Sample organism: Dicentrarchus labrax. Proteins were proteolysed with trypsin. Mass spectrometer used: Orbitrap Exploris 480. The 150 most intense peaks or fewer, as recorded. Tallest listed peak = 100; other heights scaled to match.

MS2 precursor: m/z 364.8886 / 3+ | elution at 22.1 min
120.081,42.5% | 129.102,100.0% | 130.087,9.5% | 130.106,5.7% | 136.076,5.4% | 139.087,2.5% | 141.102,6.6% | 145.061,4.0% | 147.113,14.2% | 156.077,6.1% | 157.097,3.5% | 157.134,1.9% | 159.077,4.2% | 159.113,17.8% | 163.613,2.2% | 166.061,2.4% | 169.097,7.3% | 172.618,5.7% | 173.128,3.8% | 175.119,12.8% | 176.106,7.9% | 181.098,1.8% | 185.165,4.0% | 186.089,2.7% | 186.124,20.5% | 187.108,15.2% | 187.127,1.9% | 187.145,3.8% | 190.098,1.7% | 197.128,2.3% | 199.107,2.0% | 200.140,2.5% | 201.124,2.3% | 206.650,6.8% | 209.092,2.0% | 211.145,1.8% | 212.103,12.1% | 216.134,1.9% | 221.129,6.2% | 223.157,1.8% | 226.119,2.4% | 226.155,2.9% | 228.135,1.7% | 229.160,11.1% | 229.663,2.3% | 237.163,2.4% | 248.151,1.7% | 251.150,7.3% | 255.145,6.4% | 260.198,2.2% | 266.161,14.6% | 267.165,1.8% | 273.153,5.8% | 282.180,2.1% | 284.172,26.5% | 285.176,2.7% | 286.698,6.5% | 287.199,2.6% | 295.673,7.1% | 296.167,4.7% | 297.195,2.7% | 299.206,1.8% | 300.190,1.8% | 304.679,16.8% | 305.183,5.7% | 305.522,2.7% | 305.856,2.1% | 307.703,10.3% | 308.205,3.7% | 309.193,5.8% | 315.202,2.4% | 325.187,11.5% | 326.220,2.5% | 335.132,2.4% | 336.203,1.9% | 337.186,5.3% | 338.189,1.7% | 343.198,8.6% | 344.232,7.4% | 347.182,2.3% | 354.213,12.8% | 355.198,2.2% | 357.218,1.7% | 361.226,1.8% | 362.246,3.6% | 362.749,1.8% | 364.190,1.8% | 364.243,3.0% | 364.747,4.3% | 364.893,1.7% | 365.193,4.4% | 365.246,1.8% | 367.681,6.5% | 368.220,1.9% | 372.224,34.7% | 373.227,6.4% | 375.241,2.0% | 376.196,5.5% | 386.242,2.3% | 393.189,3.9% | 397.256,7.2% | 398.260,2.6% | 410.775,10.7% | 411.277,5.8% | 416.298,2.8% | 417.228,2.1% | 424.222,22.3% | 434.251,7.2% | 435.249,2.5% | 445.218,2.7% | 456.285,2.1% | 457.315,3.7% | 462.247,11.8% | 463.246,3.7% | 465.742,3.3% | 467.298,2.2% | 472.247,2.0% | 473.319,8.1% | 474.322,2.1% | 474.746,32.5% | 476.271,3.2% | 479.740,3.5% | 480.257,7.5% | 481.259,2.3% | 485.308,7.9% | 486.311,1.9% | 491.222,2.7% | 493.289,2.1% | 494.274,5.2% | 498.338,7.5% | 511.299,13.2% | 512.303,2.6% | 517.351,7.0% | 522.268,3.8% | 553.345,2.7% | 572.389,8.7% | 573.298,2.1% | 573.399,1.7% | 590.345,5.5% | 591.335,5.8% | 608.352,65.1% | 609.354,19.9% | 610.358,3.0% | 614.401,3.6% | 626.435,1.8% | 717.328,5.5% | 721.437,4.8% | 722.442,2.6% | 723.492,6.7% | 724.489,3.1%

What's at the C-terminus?
Lysine, symbol K.

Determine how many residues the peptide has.
Number of residues: 10.

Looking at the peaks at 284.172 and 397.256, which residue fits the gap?
Measured gap 113.084 versus residue mass 113.084: a match to leucine or isoleucine (L/I).

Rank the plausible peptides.
GKSVIPNIHK (very strong)

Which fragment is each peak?
y1-H2O = 129.10; y1-NH3 = 130.09; y1-H2O+i = 130.11; y1 = 147.11; b2-NH3 = 169.10; b2 = 186.12; b2+i = 187.13; b3-H2O = 255.15; y2-H2O = 266.16; y2-H2O+i = 267.17; b3 = 273.15; int. SVI-H2O = 282.18; y2 = 284.17; y2+i = 285.18; y5-NH3^2 = 296.17; int. KSV-H2O = 297.20; int. SVI = 300.19; y5^2 = 304.68; y5^2+i = 305.18; int. KSV = 315.20; int. IPN = 325.19; a4 = 344.23; b4-H2O = 354.21; b4-NH3 = 355.20; int. NIH = 365.19; b4 = 372.22; b4+i = 373.23; y3 = 397.26; y3+i = 398.26; a5 = 457.32; int. PNIH = 462.25; int. PNIH+i = 463.25; b5-H2O = 467.30; b5 = 485.31; b5+i = 486.31; y4-H2O = 493.29; y4-NH3 = 494.27; y4 = 511.30; y4+i = 512.30; y5 = 608.35; y5+i = 609.35; y5+2i = 610.36; y6 = 721.44; y6+i = 722.44